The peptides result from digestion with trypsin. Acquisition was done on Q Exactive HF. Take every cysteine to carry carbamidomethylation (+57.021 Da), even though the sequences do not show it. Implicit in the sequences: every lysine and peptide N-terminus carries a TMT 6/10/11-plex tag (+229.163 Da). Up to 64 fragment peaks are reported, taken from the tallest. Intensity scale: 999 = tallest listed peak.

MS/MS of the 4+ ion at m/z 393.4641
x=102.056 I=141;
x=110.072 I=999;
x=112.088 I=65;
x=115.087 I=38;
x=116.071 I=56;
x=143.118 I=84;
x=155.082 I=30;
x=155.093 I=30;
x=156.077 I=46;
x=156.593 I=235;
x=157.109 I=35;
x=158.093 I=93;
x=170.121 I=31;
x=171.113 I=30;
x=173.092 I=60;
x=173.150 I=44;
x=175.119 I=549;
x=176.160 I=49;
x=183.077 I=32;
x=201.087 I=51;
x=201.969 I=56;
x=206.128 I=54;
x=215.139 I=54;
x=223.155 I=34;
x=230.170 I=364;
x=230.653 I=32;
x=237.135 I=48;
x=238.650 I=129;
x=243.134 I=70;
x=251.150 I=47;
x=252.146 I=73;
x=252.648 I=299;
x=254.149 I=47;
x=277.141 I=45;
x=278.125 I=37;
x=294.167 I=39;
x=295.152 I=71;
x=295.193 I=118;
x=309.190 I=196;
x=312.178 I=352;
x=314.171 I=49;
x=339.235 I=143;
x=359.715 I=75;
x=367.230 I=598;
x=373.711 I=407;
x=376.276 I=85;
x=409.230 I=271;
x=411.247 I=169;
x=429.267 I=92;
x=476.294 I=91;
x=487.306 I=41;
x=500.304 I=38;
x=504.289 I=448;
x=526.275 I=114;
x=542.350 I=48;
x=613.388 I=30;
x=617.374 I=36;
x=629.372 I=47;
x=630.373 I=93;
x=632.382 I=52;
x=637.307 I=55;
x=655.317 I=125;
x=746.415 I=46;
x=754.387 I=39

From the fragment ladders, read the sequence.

The precursor has m/z 393.4641 and charge 4+, which gives a neutral mass of 1569.827 Da.

Take water plus a proton (19.018) as the start and read the y series from the C-terminus:
y1 175.119: +156.101 = R
y2 312.178: +137.059 = H
y3 411.247: +99.069 = V
y4 526.275: +115.028 = D
y5 655.317: +129.042 = E
y6 754.387: +99.070 = V
Intact peptide (MH+) less the final y ion: 816.45 = a gap, not read here

The b series is read from the N-terminus and starts from a proton (1.007):
b1 367.230: +366.223 = H with the terminal +229.16
b2 504.289: +137.059 = H
b3 617.374: +113.085 = L/I
b4 746.415: +129.041 = E

The complement of y 754.387 lies 71.04 from b 746.415: A

matched_peptide = HHLEAVEDVHR; calculated_mass = 1569.821 Da. The steps do not tell L from I, so the letters chosen there are not shown by the ladders.

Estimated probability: 0.99
Annotation: 110.072 = immonium H | 367.230 = b1 | 175.119 = y1 | 504.289 = b2 | 373.711 = b4²⁺ | 230.170 = intact tag | 312.178 = y2 | 252.648 = b2²⁺ | 409.230 = b5²⁺ | 156.593 = y2²⁺ | 309.190 = b3²⁺ | 411.247 = y3 | 339.235 = a1 | 102.056 = immonium E | 655.317 = y5 | 526.275 = y4 | 158.093 = y1-NH3 | 476.294 = a2 | 143.118 = int AV-CO | 295.152 = y2-NH3 | 243.134 = int LE | 112.088 = immonium R-NH3 | 173.092 = int EA-CO | 637.307 = y5-H2O | 215.139 = int LE-CO | 206.128 = y3²⁺ | 201.087 = int EA | 314.171 = int LEA | 237.135 = int VH | 251.150 = int HL | 746.415 = b4 | 294.167 = y2-H2O | 754.387 = y6 | 617.374 = b3 | 157.109 = y1-H2O | 223.155 = int HL-CO | 183.077 = int EA-H2O | 171.113 = int AV